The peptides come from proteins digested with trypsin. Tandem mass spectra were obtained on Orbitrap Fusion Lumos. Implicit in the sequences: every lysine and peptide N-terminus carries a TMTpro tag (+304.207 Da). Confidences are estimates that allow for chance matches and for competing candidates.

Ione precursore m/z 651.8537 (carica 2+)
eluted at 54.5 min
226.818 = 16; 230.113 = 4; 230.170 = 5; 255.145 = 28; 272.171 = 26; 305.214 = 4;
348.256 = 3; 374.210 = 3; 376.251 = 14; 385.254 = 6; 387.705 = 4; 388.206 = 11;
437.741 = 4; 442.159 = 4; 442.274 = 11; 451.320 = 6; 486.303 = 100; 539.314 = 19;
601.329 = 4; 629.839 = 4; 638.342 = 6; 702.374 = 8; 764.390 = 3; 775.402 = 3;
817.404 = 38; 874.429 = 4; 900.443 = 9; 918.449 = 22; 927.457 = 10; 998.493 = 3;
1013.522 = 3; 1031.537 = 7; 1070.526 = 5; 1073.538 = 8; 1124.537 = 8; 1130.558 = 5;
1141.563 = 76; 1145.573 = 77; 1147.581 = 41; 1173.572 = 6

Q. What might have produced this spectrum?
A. AYYDTIPR - 99%

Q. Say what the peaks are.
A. 255.145 (y2-NH3) | 272.171 (y2) | 305.214 (whole tag) | 348.256 (a1) | 376.251 (b1) | 385.254 (y3) | 442.159 (internal YYD) | 486.303 (y4) | 539.314 (b2) | 601.329 (y5) | 702.374 (b3) | 764.390 (y6) | 817.404 (b4) | 900.443 (b5-H2O) | 918.449 (b5) | 927.457 (y7) | 1013.522 (b6-H2O) | 1031.537 (b6)

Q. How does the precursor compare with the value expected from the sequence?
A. Using the theoretical m/z of 651.8543, one obtains an error of -0.9 ppm.

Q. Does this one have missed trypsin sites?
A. The peptide contains none.